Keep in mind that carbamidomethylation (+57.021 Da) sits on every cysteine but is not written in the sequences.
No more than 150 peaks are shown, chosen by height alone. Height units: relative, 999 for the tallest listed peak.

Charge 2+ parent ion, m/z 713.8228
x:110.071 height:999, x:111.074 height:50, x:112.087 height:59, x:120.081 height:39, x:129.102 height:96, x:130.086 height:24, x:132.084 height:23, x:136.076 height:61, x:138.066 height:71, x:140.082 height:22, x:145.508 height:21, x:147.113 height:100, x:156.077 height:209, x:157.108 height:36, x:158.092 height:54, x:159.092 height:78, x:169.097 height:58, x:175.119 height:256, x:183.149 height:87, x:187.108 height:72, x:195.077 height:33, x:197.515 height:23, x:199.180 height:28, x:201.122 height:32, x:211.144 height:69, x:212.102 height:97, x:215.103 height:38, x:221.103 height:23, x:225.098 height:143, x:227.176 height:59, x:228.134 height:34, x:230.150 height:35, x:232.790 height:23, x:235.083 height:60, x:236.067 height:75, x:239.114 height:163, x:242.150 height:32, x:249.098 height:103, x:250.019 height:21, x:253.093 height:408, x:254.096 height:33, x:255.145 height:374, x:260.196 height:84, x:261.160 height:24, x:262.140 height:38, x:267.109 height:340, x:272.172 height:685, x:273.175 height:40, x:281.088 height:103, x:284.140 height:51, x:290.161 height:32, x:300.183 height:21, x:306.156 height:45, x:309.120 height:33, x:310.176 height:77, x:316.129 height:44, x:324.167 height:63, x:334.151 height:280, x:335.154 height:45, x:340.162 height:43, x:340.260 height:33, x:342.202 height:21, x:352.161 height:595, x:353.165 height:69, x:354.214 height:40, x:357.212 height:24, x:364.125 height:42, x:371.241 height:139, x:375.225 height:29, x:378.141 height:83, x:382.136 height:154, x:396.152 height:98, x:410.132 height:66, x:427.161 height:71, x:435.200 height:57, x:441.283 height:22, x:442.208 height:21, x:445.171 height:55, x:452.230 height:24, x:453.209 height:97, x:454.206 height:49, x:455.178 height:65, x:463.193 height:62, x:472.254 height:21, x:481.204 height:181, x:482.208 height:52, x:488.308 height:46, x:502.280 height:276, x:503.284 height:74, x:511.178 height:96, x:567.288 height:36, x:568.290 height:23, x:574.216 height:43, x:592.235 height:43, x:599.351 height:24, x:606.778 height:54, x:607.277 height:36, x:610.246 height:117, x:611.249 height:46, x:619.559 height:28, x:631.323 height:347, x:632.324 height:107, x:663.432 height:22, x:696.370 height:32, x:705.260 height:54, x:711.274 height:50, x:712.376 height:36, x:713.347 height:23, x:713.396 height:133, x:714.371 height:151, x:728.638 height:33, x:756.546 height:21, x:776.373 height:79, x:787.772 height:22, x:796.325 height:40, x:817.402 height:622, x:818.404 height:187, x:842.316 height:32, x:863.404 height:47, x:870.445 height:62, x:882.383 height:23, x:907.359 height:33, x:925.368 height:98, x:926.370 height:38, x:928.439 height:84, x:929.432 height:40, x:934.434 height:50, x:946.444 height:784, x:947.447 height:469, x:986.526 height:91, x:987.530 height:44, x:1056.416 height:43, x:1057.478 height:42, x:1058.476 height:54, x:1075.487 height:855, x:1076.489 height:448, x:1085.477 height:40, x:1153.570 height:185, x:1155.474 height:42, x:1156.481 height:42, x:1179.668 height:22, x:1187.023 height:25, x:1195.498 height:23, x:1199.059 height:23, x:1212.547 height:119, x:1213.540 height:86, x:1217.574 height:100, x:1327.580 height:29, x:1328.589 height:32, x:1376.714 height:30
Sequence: VDHEEWEMVPR - firm
Modifications: none | Theoretical neutral mass: 1425.6347 Da | Precursor error: -2.6 ppm | Bonds covered: 10 of 10 | Neutral mass: 1425.631 Da
Fragment ions:
110.071 → imm. H
111.074 → imm. H iso1
112.087 → imm. R-NH3
157.108 → y1-H2O
158.092 → y1-NH3
159.092 → imm. W
175.119 → y1
187.108 → a2
215.103 → b2
225.098 → internal-DH-CO
239.114 → internal-HE-CO
249.098 → internal-HE-H2O
253.093 → internal-DH
254.096 → internal-DH iso1
255.145 → y2-NH3
267.109 → internal-HE
272.172 → y2
273.175 → y2 iso1
316.129 → internal-EW
324.167 → a3
334.151 → b3-H2O
335.154 → b3-H2O iso1
352.161 → b3
353.165 → b3 iso1
354.214 → y3-NH3
364.125 → internal-DHE-H2O
371.241 → y3
378.141 → internal-HEE-H2O
382.136 → internal-DHE
396.152 → internal-HEE
427.161 → internal-EEW-H2O
445.171 → internal-EEW
453.209 → a4
463.193 → b7^2
481.204 → b4
482.208 → b4 iso1
502.280 → y4
503.284 → y4 iso1
511.178 → internal-DHEE
574.216 → internal-EEWE
592.235 → b5-H2O
606.778 → y9^2
607.277 → y9^2 iso1
610.246 → b5
611.249 → b5 iso1
631.323 → y5
632.324 → y5 iso1
796.325 → b6
817.402 → y6
818.404 → y6 iso1
907.359 → b7-H2O
925.368 → b7
926.370 → b7 iso1
928.439 → y7-H2O
946.444 → y7
947.447 → y7 iso1
1056.416 → b8
1057.478 → y8-H2O
1058.476 → y8-H2O iso1
1075.487 → y8
1076.489 → y8 iso1
1155.474 → b9
1156.481 → b9 iso1
1212.547 → y9
1213.540 → y9 iso1
1327.580 → y10
1328.589 → y10 iso1

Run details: The sample was prepared from Homo sapiens. Experimental condition: clinical group: histologically normal; time: adult; material: liver; extract: basic reversed-phase peptide fractionation; method: basic reversed-phase fractionation, LTQ Orbitrap Elite; fraction: 16. Enzymatic digestion was performed using trypsin. Tandem mass spectra were obtained by HCD.